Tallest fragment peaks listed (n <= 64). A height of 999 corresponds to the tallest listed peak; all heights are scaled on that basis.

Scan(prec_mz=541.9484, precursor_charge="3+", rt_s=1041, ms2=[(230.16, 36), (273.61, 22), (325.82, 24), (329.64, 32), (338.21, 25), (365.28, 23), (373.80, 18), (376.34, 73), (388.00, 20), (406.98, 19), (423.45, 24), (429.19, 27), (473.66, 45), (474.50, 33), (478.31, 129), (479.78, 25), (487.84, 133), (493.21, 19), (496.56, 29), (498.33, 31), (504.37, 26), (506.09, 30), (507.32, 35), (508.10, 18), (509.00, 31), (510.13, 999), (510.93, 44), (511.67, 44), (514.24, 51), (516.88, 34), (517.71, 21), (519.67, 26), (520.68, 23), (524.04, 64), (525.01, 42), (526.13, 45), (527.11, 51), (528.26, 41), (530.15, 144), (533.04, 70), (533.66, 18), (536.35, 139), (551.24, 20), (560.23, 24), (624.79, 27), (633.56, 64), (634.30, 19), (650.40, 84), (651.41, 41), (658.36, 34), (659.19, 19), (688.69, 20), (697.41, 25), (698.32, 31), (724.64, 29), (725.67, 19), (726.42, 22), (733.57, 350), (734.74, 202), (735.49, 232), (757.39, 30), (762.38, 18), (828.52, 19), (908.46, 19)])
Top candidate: (tmt)-C(cam)REVAENC(cam)K(tmt) - 0.99
Elemental formula: C60[13C]8H116N18[15N]2O21S2; Theoretical neutral mass: 1622.8274 Da; Matched intensity: 13%; Backbone bonds with an ion: 4 of 8; Taxon: Mus musculus; Order not shown by the fragments: C1-A5
Ion assignments: {"y1": 376.34, "b5++": 423.45, "b6++": 487.84, "y2": 536.35, "y3": 650.40, "y3 isotope": 651.41, "b3-NH3": 658.36, "b3-NH3 isotope": 659.19}

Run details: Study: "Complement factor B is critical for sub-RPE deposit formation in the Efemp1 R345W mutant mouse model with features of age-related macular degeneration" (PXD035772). Species: Mus musculus. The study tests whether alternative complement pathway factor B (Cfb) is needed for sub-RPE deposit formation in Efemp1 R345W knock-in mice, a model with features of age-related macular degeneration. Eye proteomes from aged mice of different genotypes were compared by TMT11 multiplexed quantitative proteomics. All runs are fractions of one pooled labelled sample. Proteins were proteolysed with trypsin. The mass spectrometer used was Orbitrap Fusion Lumos, with CID as the fragmentation method. Fragment masses are of low resolution, good to about 0.5 m/z.